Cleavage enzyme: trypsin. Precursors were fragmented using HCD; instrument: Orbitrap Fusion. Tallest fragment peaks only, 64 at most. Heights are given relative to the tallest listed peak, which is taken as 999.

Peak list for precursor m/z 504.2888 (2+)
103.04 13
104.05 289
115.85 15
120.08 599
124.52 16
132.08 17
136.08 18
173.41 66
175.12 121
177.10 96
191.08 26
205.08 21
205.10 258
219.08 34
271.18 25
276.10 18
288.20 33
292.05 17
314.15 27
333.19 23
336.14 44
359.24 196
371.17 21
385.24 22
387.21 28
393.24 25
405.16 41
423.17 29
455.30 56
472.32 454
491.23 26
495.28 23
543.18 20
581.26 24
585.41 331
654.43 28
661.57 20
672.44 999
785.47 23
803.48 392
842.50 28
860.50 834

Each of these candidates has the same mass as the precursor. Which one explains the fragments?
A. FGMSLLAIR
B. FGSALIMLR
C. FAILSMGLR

FGMSLLAIR, listed as A. Looking at matched b and y ions, we get 11 for A, 5 for B and 3 for C.

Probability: 99%
Peaks accounted for: 175.12 y1, 288.20 y2, 359.24 y3, 472.32 y4, 585.41 y5, 672.44 y6, 803.48 y7, 860.50 y8, 205.10 b2, 336.14 b3, 423.17 b4, 271.18 y2-NH3, 455.30 y4-NH3, 654.43 y6-H2O, 785.47 y7-H2O, 393.24 y7-H2O++, 842.50 y8-H2O, 405.16 b4-H2O, 177.10 a2, 495.28 precursor-H2O++, 191.08 int MS-CO, 219.08 int MS, 276.10 int GMS, 104.05 imm. M, 120.08 imm. F